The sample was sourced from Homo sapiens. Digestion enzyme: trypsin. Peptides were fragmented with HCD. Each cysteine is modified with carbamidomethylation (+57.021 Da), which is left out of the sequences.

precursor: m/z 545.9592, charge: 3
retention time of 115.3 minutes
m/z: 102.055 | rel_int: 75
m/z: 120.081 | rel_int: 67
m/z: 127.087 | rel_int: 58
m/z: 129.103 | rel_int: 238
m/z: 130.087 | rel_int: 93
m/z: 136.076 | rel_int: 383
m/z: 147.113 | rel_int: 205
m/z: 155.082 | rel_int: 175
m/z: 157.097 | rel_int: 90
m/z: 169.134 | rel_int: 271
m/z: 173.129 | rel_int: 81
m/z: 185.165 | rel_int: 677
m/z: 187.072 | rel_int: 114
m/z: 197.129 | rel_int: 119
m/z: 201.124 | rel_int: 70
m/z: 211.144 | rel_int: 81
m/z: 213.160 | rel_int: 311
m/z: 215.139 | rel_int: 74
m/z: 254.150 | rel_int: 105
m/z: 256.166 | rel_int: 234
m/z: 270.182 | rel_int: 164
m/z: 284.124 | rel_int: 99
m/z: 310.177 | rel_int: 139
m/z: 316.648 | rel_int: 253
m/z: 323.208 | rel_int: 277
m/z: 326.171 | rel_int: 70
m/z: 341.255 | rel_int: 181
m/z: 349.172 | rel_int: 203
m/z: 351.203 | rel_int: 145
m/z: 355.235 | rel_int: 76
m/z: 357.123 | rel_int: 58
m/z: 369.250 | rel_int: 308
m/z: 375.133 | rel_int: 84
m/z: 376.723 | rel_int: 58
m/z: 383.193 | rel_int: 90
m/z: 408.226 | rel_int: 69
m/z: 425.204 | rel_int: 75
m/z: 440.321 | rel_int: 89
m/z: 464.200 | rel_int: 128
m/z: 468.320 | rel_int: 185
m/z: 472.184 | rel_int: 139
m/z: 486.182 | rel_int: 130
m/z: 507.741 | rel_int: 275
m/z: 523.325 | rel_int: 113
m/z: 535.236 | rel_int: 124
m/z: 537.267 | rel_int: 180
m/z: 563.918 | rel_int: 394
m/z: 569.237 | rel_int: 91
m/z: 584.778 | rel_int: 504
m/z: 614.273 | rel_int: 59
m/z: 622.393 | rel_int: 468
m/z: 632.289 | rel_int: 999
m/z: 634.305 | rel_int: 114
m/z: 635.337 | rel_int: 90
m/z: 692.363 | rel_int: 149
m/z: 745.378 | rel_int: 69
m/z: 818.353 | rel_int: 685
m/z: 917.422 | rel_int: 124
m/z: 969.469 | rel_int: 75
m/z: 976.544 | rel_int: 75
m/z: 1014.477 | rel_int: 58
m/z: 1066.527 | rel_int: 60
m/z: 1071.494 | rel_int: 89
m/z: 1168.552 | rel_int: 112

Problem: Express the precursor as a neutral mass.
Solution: Computed: 1634.856 Da. Method: (m/z − 1.00728) × 3.

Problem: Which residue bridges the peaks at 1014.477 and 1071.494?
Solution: Gap: 57.017 | Match: glycine (G) | Residue mass: 57.021

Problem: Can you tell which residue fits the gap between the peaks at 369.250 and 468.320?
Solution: The gap comes to 99.070. The residue that fits is valine (V), residue mass 99.068.

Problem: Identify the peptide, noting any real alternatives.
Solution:
#1 LVGVVPGPVGEPADSDK, high, 99%

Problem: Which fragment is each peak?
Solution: 102.055 (E immonium) | 127.087 (PG-CO internal) | 129.103 (y1-H2O+) | 130.087 (y1-NH3+) | 147.113 (y1+) | 155.082 (PG internal) | 157.097 (VG internal) | 169.134 (VP-CO internal) | 185.165 (a2+) | 187.072 (GE internal) | 197.129 (VP internal) | 213.160 (b2+) | 254.150 (VPG internal) | 256.166 (VGV internal) | 270.182 (b3+) | 284.124 (GEP internal) | 316.648 (y6++) | 341.255 (a4+) | 349.172 (y3+) | 351.203 (VPGP internal) | 355.235 (VGVV internal) | 369.250 (b4+) | 383.193 (PVGE internal) | 408.226 (PGPVG internal) | 440.321 (a5+) | 464.200 (y4+) | 468.320 (b5+) | 486.182 (PADSD internal) | 507.741 (y10++) | 535.236 (y5+) | 537.267 (PGPVGE internal) | 584.778 (y12++) | 614.273 (y6-H2O+) | 622.393 (b7+) | 632.289 (y6+) | 818.353 (y8+) | 917.422 (y9+) | 1014.477 (y10+) | 1071.494 (y11+) | 1168.552 (y12+)